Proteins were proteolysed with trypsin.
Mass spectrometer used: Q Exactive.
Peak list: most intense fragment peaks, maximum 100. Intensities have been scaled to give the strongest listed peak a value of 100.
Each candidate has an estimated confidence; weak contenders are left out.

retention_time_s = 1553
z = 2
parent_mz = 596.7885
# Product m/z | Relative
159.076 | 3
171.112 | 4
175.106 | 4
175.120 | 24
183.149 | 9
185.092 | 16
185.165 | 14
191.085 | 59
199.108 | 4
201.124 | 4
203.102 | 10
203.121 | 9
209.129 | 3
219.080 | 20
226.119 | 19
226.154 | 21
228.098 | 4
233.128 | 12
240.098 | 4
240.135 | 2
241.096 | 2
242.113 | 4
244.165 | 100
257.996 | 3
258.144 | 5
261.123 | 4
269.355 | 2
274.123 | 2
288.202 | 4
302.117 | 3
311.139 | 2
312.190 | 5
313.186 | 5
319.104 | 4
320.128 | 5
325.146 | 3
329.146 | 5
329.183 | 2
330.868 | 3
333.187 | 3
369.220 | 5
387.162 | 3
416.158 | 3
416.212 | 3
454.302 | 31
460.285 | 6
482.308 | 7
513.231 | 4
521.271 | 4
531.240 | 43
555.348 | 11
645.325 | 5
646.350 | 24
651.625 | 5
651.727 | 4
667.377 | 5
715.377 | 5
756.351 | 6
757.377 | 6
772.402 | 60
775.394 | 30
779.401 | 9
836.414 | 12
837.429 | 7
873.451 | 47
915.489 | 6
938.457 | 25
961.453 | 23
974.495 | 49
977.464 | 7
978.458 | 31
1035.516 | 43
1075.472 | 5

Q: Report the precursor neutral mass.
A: Result 1191.562 Da; calc: (m/z − 1.00728) × 2.

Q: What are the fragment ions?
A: y2 (244.165) | y4 (454.302) | y5 (555.348) | y6 (715.377) | y7 (772.402) | y8 (873.451) | y9 (974.495) | b2 (219.080) | b3 (320.128) | y2-H2O (226.154) | b3-H2O (302.117) | a2 (191.085) | internal TG (159.076) | internal TP-CO (171.112) | internal TT-CO (175.106) | internal TT-H2O (185.092) | internal TP (199.108) | internal TT (203.102) | internal TPI (312.190) | internal TGC[+57.0215] (319.104) | internal GC[+57.0215]TP (416.158)

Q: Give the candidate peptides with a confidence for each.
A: SMTTGC[+57.0215]TPIPK
Estimated probability: 99%